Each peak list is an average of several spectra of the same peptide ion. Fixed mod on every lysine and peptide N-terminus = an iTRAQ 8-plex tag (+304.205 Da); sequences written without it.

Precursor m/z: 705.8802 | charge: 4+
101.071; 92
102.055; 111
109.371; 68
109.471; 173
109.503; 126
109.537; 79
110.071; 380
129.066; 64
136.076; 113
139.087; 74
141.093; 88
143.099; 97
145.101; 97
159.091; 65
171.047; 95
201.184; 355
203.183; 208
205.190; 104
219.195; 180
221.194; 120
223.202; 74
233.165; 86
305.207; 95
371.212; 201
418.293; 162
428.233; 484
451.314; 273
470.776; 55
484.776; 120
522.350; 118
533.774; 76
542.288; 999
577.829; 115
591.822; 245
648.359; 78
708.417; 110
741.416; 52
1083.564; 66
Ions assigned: 101.07 Q immonium; 102.06 E immonium; 110.07 H immonium; 305.21 cleaved tag; 371.21 b_4^2+; 418.29 b_1; 428.23 b_5^2+; 451.31 y_1; 484.78 b_6^2+; 522.35 y_2; 533.77 b_7-NH3^2+; 542.29 b_7^2+; 591.82 b_8^2+; 648.36 b_9^2+; 708.42 y_4; 741.42 b_4; 1083.56 b_7
Candidate peptides:
  LGEHNIDVLEGNEQFIN[Deamidated]AAK - low
  LGEHNIDVLEGN[Deamidated]EQFINAAK - very low
  LGEHNIDVLEGNEQ[Deamidated]FINAAK - very low
Too few site-determining ions to place the modification firmly.

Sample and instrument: Sample origin: Arabidopsis thaliana. Fragmentation: HCD.